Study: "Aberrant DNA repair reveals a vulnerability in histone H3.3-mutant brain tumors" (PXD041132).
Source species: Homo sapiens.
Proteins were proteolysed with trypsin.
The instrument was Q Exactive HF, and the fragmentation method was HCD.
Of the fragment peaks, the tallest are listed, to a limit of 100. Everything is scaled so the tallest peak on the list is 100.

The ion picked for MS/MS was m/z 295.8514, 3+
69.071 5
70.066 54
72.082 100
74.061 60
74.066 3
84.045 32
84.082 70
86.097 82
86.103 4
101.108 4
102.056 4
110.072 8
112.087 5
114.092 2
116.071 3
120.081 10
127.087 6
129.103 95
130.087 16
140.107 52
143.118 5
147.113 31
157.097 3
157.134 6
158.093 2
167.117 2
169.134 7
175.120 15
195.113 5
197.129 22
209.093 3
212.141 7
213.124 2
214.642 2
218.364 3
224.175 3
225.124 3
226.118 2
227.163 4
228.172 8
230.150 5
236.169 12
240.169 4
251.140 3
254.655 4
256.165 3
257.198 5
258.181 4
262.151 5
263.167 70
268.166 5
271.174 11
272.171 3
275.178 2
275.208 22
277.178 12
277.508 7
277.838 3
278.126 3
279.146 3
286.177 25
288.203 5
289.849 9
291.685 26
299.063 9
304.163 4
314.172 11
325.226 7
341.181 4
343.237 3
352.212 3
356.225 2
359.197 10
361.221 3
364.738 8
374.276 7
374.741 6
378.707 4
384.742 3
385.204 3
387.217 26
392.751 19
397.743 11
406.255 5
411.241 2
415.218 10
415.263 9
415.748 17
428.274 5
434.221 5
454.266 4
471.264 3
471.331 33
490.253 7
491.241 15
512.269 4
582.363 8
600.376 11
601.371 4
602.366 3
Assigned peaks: 147.113 y1 +K; 74.061 y1^2; 275.208 y2 +K; 374.276 y3 +V; 471.331 y4 +P; 236.169 y4^2; 600.376 y5 +E; 392.751 y6^2 +K(+56.03); 286.177 b2 +TK(+56.03); 415.218 b3 +E; 512.269 b4 +P; 129.103 y1-H2O; 130.087 y1-NH3; 257.198 y2-H2O; 582.363 y5-H2O; 291.685 y5-H2O^2; 268.166 b2-H2O; 361.221 b6-H2O^2; 258.181 a2; 289.849 precursor-H2O^3; 325.226 internal-PVK; 454.266 internal-EPVK; 70.066 imm(P); 72.082 imm(V); 84.045 imm(E-H2O); 84.082 imm(K-NH3); 101.108 imm(K); 102.056 imm(E)
Likeliest peptide: TK(+56.03)EPVKK
P(correct): 90%
PTMs: propionylation on K2; Calculated mass: 884.5331 Da; Precursor error: -0.8 ppm; Share of listed intensity explained: 53%; Cleavages seen: 6 of 6; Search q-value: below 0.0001; Protein: Heterogeneous nuclear ribonucleoprotein D0 (HNRNPD, Q14103); Protein positions: 177-183; Residues whose order the peaks leave open: none